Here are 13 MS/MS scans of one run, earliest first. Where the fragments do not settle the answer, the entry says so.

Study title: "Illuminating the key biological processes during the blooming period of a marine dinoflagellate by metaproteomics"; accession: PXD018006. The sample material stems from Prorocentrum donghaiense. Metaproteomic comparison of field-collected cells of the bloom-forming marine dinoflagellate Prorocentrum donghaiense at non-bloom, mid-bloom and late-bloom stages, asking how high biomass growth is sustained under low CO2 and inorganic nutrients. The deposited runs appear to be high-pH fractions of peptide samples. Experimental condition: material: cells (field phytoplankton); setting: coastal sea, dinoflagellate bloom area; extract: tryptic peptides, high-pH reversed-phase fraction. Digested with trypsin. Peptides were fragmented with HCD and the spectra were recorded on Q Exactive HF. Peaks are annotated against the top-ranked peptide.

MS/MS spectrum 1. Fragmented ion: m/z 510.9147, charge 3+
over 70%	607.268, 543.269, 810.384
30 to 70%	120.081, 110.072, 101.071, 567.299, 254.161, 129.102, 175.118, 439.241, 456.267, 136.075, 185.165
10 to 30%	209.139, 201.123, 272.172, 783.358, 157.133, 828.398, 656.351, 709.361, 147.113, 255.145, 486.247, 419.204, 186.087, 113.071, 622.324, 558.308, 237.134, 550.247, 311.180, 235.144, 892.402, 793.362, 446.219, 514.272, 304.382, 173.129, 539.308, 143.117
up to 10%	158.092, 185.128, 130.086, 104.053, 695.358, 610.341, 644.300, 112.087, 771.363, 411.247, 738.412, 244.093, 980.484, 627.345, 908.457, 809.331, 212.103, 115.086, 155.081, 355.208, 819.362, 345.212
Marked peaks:
607.268,y5
543.269,y5-CH4SO
810.384,b8
101.071,immonium Q
567.299,b5
254.161,b2
175.118,y1
439.241,b4
272.172,y2
828.398,y8-CH4SO
656.351,y6-CH4SO
255.145,y2-NH3
486.247,y4-CH4SO
419.204,y3
237.134,b2-NH3
550.247,y4
311.180,b3
892.402,y8
793.362,b8-NH3
539.308,a5
158.092,y1-NH3
104.053,immonium M
695.358,b7
112.087,immonium R-NH3
411.247,a4
244.093,int(AGD)
980.484,b10
355.208,y3-CH4SO
Leading candidate: RPGQQAGDLGMM(+15.99)PR picked at isotope +1 - probable; RPGQQAGDLGM(+15.99)MPR picked at isotope +1 - outside chance
Localization is not certain.
Molecular formula: C61H104N22O20S2 | Theoretical neutral mass: 1528.7239 Da | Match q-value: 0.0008 | Protein: Uncharacterized protein (PCOR1329_LOCUS85243, A0ABN9YER5) | Residues the ladder does not order: R1-P2

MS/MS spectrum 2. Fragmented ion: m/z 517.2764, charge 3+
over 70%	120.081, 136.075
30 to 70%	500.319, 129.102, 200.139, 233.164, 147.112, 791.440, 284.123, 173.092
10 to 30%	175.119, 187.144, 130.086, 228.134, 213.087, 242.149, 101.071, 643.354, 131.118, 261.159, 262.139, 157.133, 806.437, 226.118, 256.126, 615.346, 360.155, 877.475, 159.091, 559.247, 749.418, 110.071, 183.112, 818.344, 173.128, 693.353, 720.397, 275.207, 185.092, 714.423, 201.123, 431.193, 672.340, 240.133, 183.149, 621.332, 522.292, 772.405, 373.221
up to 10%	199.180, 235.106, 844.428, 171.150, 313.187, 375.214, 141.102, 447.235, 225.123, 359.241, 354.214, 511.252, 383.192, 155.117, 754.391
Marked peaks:
120.081,immonium F
136.075,immonium Y
500.319,y4
129.102,y1-H2O
147.112,y1
130.086,y1-NH3
242.149,y4-NH3^2
101.071,immonium Q
615.346,y5
360.155,int(PDF)
877.475,y7
559.247,int(PDFAQ)
693.353,b12-NH3^2
275.207,y2
714.423,y6
431.193,int(PDFA)
672.340,b6
183.149,a2
354.214,int(PQK)
Leading candidate: LPDFAQYVDPQKK picked at isotope +1 - secure
Molecular formula: C72H109N17O21 | Theoretical neutral mass: 1547.7984 Da | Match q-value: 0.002 | Residues the ladder does not order: L1-Q6, P10-Q11

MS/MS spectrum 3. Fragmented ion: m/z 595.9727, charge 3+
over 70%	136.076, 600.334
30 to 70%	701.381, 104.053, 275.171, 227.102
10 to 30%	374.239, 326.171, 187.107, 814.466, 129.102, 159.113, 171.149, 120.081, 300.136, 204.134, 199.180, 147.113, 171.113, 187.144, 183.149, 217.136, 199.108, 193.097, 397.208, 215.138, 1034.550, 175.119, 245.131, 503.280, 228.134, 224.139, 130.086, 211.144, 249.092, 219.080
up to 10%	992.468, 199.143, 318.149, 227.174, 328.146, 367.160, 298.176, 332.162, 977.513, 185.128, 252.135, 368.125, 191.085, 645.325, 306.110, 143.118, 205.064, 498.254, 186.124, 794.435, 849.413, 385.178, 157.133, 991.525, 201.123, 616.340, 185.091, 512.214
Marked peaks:
136.076,immonium Y
600.334,y6
701.381,y7
104.053,immonium M
275.171,y3
227.102,int(PE)
374.239,y4
326.171,int(PEV)
187.107,b2
814.466,y8
129.102,y1-H2O
159.113,a2
300.136,b3-H2O
204.134,y2
147.113,y1
171.113,int(VA)
187.144,int(IT-CO)
217.136,int(ML-CO)
199.108,int(TP)
397.208,int(PEVA)
215.138,int(IT)
1034.550,y10
245.131,int(ML)
503.280,y5
228.134,int(VAG)
130.086,y1-NH3
249.092,int(TM(+15.99))
219.080,int(SM)
318.149,b3
332.162,int(SML)
185.128,int(LA)
368.125,int(M(+15.99)GY)
191.085,int(SM-CO)
306.110,int(TM(+15.99)G)
143.118,int(VA-CO)
205.064,int(M(+15.99)G)
186.124,y2-H2O
157.133,int(LA-CO)
Leading candidate: VSMLATM(+15.99)GYITPEVAGK picked at isotope +2 - secure
Molecular formula: C78H130N18O25S2 | Theoretical neutral mass: 1782.8896 Da | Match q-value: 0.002 | Residues the ladder does not order: V1-S2, L4-M7, G8-Y9

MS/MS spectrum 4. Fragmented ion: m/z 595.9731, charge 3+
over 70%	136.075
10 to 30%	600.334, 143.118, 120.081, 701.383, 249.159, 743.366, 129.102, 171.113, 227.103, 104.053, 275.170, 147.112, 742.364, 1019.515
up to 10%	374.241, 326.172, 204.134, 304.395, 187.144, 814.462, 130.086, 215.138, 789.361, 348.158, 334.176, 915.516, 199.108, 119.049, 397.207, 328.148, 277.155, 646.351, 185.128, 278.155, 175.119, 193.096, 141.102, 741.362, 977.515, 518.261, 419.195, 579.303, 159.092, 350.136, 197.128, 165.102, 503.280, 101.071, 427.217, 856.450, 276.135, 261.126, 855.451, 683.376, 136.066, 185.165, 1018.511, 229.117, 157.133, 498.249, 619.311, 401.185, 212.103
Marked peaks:
136.075,immonium Y
600.334,y6
143.118,int(VA-CO)
701.383,y7
249.159,int(YI-CO)
129.102,y1-H2O
171.113,int(VA)
227.103,int(PE)
104.053,immonium M
275.170,y3
147.112,y1
1019.515,b10-CH4SO
374.241,y4
326.172,int(PEV)
204.134,y2
187.144,int(IT-CO)
814.462,y8
130.086,y1-NH3
215.138,int(IT)
789.361,b8-H2O
348.158,int(SM(+15.99)L)
334.176,int(GYI)
199.108,int(TP)
397.207,int(PEVA)
328.148,int(TPE)
277.155,int(YI)
185.128,int(LA)
977.515,y9
518.261,b5
419.195,int(SM(+15.99)LA)
197.128,int(IT-H2O)
503.280,y5
427.217,int(TPEV)
261.126,int(M(+15.99)L)
683.376,y7-H2O
229.117,int(EV)
157.133,int(LA-CO)
619.311,b6
Leading candidate: VSM(+15.99)LATMGYITPEVAGK picked at isotope +2 - secure
Molecular formula: C78H130N18O25S2 | Theoretical neutral mass: 1782.8896 Da | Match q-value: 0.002 | Residues the ladder does not order: V1-A5, M7-G8

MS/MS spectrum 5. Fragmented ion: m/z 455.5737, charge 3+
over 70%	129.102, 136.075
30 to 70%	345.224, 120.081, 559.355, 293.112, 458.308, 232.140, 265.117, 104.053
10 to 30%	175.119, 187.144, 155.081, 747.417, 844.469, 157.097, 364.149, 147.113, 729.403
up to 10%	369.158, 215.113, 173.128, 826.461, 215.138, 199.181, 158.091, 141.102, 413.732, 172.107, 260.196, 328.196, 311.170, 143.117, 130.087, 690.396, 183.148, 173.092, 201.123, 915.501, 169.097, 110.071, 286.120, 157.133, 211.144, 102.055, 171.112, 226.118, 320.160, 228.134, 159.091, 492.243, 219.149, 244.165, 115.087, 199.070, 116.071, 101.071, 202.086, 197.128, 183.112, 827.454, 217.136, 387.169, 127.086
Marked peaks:
129.102,a2
136.075,immonium Y
345.224,y3
559.355,y5
293.112,int(YE)
458.308,y4
232.140,y2
265.117,int(YE-CO)
104.053,immonium M
175.119,y1
187.144,int(TL-CO)
155.081,int(PG)
747.417,y7
844.469,y8
157.097,b2
364.149,int(YEA)
729.403,y7-H2O
215.113,y2-NH3
826.461,y8-H2O
215.138,int(TL)
158.091,y1-NH3
141.102,int(AP-CO)
413.732,y8-H2O^2
328.196,y3-NH3
143.117,int(LG-CO)
690.396,y6
915.501,y9
169.097,int(AP)
286.120,int(PGM)
102.055,immonium E
171.112,int(LG)
226.118,int(APG)
320.160,b3
197.128,int(TL-H2O)
387.169,int(PGMT)
127.086,int(PG-CO)
Leading candidate: GVYEAPGMTLLGR picked at isotope +1 - secure
Molecular formula: C60H98N16O18S | Theoretical neutral mass: 1362.6966 Da | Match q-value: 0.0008 | Protein: argininosuccinate synthase (PCOR1329_LOCUS53899, A0ABN9V2U3) | Residues the ladder does not order: G1-V2

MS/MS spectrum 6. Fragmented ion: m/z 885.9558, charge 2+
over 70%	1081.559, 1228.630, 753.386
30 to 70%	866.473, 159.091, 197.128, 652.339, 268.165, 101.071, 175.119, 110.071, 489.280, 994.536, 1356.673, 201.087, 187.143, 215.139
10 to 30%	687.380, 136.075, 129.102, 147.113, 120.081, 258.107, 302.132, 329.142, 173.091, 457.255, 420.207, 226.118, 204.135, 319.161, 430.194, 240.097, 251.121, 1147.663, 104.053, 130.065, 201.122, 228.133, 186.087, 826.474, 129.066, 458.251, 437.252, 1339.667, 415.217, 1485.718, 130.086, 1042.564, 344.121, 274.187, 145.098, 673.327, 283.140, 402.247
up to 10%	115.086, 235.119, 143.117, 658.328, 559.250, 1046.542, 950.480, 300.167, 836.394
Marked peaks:
1081.559,y9
1228.630,y10
753.386,y6
866.473,y7
197.128,b2-H2O
652.339,y5
268.165,b3-H2O
101.071,immonium Q
175.119,y1
489.280,y4
994.536,y8
1356.673,y11
201.087,int(AE)
187.143,a2
215.139,b2
136.075,immonium Y
120.081,immonium F
258.107,int(EQ)
302.132,int(TAE)
329.142,int(AEQ)
173.091,int(TA)
430.194,int(TAEQ)
240.097,int(EQ-H2O)
228.133,int(QV)
1339.667,y11-NH3
415.217,b4
1485.718,y12
274.187,y2
145.098,int(TA-CO)
673.327,b6-NH3
402.247,y3
Leading candidate: ITAEQFSQLTYSQVR - secure
Molecular formula: C78H123N21O26 | Theoretical neutral mass: 1769.8948 Da | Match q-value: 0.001 | Cleavage: one end was not made by the enzyme | Residues the ladder does not order: I1-T2

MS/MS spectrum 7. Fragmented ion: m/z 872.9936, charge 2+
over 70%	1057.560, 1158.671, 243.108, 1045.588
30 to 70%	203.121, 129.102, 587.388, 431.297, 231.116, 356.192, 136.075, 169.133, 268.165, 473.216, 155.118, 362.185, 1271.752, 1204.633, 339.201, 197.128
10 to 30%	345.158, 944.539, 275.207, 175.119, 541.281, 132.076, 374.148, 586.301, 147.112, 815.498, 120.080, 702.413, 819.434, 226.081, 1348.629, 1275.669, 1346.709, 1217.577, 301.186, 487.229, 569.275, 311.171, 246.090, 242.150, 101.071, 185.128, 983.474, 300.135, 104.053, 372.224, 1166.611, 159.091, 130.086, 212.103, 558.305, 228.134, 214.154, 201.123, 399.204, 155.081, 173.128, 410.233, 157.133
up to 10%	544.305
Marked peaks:
1158.671,y11
1045.588,y10
203.121,a2
129.102,y1-H2O
587.388,y6
431.297,y4
231.116,b2
356.192,int(NQL)
473.216,b4
1271.752,y12
345.158,b3
944.539,y9
275.207,y2
374.148,int(MNQ)
586.301,b5
147.112,y1
815.498,y8
702.413,y7
487.229,int(MNQL)
569.275,b5-NH3
101.071,immonium Q
104.053,immonium M
130.086,y1-NH3
558.305,a5
Leading candidate: VMNQLLTEIDGVGVKK picked at isotope +1 - secure
Molecular formula: C76H134N20O24S | Theoretical neutral mass: 1742.9601 Da | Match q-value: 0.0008 | Residues the ladder does not order: V1-M2, G11-V12, G13-V14

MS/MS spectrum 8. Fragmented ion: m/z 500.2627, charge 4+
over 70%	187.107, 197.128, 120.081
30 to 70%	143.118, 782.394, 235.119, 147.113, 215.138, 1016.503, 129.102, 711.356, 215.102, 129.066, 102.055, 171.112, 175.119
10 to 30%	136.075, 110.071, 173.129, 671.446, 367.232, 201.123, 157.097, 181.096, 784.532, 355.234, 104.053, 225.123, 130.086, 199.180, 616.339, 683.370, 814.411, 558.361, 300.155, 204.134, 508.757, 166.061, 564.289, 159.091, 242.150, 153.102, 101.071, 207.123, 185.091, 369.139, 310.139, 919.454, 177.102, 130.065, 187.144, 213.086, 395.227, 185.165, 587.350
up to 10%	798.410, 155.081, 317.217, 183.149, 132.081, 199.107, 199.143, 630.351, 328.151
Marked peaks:
120.081,immonium F
782.394,y7
215.138,a2
1016.503,y9
711.356,y6
102.055,a1
175.119,y1
110.071,immonium H
225.123,b2-H2O
300.155,b3
508.757,y9^2
564.289,y5
242.150,int(AGL)
310.139,int(PTE-H2O)
919.454,y8
395.227,b4-H2O
328.151,int(PTE)
Leading candidate: EIGIPTEAGLPHAFGNAFR picked at isotope +1 - probable
Molecular formula: C91H137N25O26 | Theoretical neutral mass: 1996.0167 Da | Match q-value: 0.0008 | Residues the ladder does not order: E1-G3, I4-L10, G15-F18

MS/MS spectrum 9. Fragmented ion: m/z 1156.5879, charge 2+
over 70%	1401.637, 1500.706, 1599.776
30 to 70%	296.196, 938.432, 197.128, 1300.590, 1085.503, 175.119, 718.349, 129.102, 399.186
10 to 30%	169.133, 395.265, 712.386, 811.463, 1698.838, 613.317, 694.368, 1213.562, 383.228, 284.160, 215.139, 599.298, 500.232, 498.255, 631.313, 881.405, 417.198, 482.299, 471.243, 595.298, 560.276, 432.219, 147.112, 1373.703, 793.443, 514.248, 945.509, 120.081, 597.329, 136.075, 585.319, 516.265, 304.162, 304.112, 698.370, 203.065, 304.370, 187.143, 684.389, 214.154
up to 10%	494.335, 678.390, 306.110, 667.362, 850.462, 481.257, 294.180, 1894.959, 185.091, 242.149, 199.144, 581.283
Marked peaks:
1401.637,y12
1500.706,y13
1599.776,y14
296.196,int(PVV)
938.432,y8
197.128,b2-H2O
1300.590,y11
1085.503,y9
175.119,y1
718.349,y6
399.186,b4-H2O
395.265,int(PVVV)
712.386,b7
811.463,b8
1698.838,y15
613.317,b6
694.368,b7-H2O
1213.562,y10
383.228,int(SPVV)
284.160,int(SPV)
215.139,b2
631.313,y5
881.405,y7
417.198,b4
595.298,b6-H2O
560.276,y4
432.219,y3
793.443,b8-H2O
514.248,b5
120.081,immonium F
136.075,immonium Y
304.162,y2
304.112,int(TDS)
203.065,int(DS)
187.143,a2
684.389,a7
494.335,int(PVVVV)
1894.959,y17
185.091,int(SP)
199.144,int(VV)
Leading candidate: LTDSPVVVVTSQFGYSAQQER picked at isotope +1 - secure
Molecular formula: C101H159N27O35 | Theoretical neutral mass: 2310.1492 Da | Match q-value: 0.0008 | Residues the ladder does not order: L1-T2, D3-S4

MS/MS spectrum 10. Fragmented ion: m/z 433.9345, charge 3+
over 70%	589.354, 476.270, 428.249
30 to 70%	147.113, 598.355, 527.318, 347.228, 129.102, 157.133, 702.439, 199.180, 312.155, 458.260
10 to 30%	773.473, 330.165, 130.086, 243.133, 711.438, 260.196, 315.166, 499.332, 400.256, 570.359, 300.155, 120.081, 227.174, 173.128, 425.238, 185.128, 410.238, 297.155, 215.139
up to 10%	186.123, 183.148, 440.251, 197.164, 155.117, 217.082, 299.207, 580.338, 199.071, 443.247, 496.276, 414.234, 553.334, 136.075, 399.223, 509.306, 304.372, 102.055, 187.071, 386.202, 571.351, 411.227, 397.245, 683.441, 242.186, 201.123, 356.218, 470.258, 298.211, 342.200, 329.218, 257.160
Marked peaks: -
Leading candidate: none found

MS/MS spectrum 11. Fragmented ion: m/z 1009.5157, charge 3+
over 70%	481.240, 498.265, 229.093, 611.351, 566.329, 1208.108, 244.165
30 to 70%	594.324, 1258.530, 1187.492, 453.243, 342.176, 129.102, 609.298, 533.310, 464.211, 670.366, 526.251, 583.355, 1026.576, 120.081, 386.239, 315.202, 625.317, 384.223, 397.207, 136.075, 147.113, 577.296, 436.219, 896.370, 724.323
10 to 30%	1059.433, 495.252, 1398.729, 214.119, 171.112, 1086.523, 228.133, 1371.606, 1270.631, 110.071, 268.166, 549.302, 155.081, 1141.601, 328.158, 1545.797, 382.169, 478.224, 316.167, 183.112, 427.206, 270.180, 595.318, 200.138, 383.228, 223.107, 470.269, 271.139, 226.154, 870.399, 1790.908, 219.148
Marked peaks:
481.240,b5-NH3
498.265,b5
229.093,int(NN)
611.351,b6
1208.108,y22^2
244.165,y2
594.324,b6-NH3
342.176,int(NNI)
129.102,y1-H2O
533.310,y5
670.366,y6
526.251,int(PGIEE)
583.355,a6
1026.576,y10
120.081,immonium F
386.239,y4
315.202,y3
625.317,int(PGIEEV)
384.223,b4
397.207,int(PGIE)
147.113,y1
1398.729,y13
214.119,int(VN)
171.112,b2
228.133,int(NI)
1270.631,y12
110.071,immonium H
268.166,int(IPG)
155.081,int(PG)
1141.601,y11
328.158,int(VNN)
1545.797,y14
427.206,int(HFAA)
270.180,b3
200.138,int(NI-CO)
470.269,a5
271.139,int(GVN)
226.154,y2-H2O
1790.908,y16
Leading candidate: LGVNNIPGIEEVNMFKEDGSVIHFAAPK picked at isotope +1 - probable
Molecular formula: C136H213N35O41S | Theoretical neutral mass: 3024.5379 Da | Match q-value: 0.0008 | Protein: Nascent polypeptide-associated complex subunit beta (PCOR1329_LOCUS74879, A0ABN9XA52) | Residues the ladder does not order: L1-G2, P7-V12, N13-M14, G19-I22

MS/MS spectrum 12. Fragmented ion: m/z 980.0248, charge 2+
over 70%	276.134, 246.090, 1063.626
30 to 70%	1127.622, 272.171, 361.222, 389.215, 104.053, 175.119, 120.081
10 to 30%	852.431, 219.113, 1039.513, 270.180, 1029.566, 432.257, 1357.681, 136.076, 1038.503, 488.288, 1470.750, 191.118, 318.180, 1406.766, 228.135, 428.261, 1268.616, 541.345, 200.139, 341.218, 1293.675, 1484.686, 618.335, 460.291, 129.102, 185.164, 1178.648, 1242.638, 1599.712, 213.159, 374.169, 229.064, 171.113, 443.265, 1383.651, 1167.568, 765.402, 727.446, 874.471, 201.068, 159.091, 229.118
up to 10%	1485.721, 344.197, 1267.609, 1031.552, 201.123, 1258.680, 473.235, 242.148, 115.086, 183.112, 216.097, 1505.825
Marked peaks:
276.134,b3
1063.626,y11-CH4SO
1127.622,y11
272.171,y2
361.222,a4
389.215,b4
104.053,immonium M
175.119,y1
120.081,immonium F
219.113,b2
270.180,int(GLV)
1357.681,y13
488.288,b5
1470.750,y14
191.118,a2
318.180,int(FGL)
1406.766,y14-CH4SO
428.261,y4
541.345,y5
1293.675,y13-CH4SO
460.291,a5
185.164,int(LV-CO)
1178.648,y12-CH4SO
213.159,int(LV)
171.113,int(GL)
727.446,y7
229.118,int(LD)
201.123,int(LD-CO)
1505.825,y15-CH4SO
Leading candidate: AFGLVLDDPGVM(+15.99)SVLGVPR picked at isotope +1 - probable
Molecular formula: C88H144N22O26S | Theoretical neutral mass: 1957.0343 Da | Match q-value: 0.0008 | Residues the ladder does not order: A1-F2, P9-M12, S13-V14, G16-V17

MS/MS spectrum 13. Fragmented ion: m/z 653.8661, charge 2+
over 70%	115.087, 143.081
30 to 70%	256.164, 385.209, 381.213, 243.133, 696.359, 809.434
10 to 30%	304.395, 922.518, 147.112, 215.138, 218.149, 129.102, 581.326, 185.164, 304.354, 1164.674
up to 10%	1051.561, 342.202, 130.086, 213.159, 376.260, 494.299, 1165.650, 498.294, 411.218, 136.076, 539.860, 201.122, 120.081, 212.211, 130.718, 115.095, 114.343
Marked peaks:
115.087,a1
143.081,b1
256.164,b2
385.209,b3
381.213,y3
243.133,int(LE)
696.359,y6
809.434,y7
922.518,y8
147.112,y1
215.138,int(LE-CO)
218.149,y2
129.102,y1-H2O
581.326,y5
1164.674,y10
1051.561,y9
342.202,int(LLD)
130.086,y1-NH3
494.299,y4
498.294,b4
136.076,immonium Y
201.122,y2-NH3
Leading candidate: (+43.01)-VLELLDSLYAK - probable
Molecular formula: C60H99N13O19 | Theoretical neutral mass: 1305.7180 Da | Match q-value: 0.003 | Residues the ladder does not order: none